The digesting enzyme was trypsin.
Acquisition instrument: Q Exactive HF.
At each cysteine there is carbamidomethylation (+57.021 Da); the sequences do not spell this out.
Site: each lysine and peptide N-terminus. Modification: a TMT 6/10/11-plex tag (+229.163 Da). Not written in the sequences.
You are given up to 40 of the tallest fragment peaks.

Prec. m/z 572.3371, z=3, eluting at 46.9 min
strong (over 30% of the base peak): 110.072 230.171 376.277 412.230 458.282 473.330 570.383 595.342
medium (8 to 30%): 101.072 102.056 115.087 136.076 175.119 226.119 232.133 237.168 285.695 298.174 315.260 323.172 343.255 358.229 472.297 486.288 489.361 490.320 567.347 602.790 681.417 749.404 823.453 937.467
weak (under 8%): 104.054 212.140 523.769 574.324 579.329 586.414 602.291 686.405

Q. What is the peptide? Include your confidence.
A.
* LDHLDPPQPPK [0.99]

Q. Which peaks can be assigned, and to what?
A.
ion	m/z
Imm-Q	101.072
Imm-H	110.072
int PQ	226.119
whole tag	230.171
y2++	237.168
y3++	285.695
b3++	298.174
a1	315.260
int PPQ	323.172
b1	343.255
y1	376.277
b5++	412.230
b2	458.282
y2	473.330
a3	567.347
y3	570.383
b3	595.342
y4-NH3	681.417
b5	823.453

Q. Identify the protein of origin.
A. Protein-cysteine N-palmitoyltransferase HHAT-like protein (Hhatl, Q9D1G3), residues 315 to 325.

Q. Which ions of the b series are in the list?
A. b1, b2, b3 and b5.